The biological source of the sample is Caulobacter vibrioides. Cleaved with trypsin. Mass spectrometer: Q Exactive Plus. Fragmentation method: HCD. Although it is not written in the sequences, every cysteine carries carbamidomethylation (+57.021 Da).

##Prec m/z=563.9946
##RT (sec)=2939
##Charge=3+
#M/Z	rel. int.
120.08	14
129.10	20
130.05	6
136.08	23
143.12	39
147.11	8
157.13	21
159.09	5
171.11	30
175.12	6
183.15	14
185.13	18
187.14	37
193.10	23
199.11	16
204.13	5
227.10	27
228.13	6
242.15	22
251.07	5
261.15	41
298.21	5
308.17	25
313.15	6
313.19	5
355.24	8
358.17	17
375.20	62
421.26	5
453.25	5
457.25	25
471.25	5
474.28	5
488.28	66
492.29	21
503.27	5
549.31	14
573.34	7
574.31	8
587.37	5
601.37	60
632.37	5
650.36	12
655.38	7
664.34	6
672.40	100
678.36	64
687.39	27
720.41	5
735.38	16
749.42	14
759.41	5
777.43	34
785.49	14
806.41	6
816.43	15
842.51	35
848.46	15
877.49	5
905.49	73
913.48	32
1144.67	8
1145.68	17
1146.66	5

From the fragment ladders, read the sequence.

The uncharged mass of the precursor at m/z 563.9946 (3+) is 1688.962 Da.

Reading the y ions from the C-terminus, with water plus a proton (19.018) as the start:
y1 147.11: +128.09 = K
y2 204.13: +57.02 = G
y3 261.15: +57.02 = G
y4 375.20: +114.05 = N
y5 488.28: +113.08 = L/I
y6 601.37: +113.09 = L/I
y7 672.40: +71.03 = A
y8 785.49: +113.09 = L/I
y9 842.51: +57.02 = G
Remainder from the last y ion to MH+: 847.46 = residues not identified by this step

In the b series, reading runs from the N-terminus and begins at a proton (1.007):
b2 171.11: +170.10 = maybe A + V, or G + L/I; order not shown
b3 308.17: +137.06 = H
b4 421.26: +113.09 = L/I
b5 492.29: +71.03 = A
b6 549.31: +57.02 = G
b7 678.36: +129.05 = E
b8 777.43: +99.07 = V
b9 848.46: +71.03 = A
b10 905.49: +57.03 = G

Result: <gap 170.10>HLAGEVAGLALLNGGK, incomplete where a mass is shown. Any L could be I.

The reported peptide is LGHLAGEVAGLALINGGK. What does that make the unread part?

LG accounts for the 170.10 gap (calc. 170.106).
The whole peptide comes to 1688.957 Da, against 1688.962 measured.

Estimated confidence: very strong, 99%
Assignments: 129.10 (y(1)-H2O), 143.12 (a(2)), 147.11 (y(1)), 157.13 (internal-LA-CO), 171.11 (b(2)), 185.13 (internal-LA), 204.13 (y(2)), 228.13 (internal-IN), 242.15 (internal-LAG), 261.15 (y(3)), 298.21 (internal-LAL), 308.17 (b(3)), 313.19 (internal-AGLA), 355.24 (internal-GLAL), 358.17 (y(4)-NH3), 375.20 (y(4)), 421.26 (b(4)), 453.25 (b(10) 2+), 471.25 (y(5)-NH3), 474.28 (b(5)-H2O), 488.28 (y(5)), 492.29 (b(5)), 549.31 (b(6)), 601.37 (y(6)), 650.36 (a(7)), 655.38 (y(7)-NH3), 672.40 (y(7)), 678.36 (b(7)), 759.41 (b(8)-H2O), 777.43 (b(8)), 785.49 (y(8)), 842.51 (y(9)), 848.46 (b(9)), 877.49 (a(10)), 905.49 (b(10))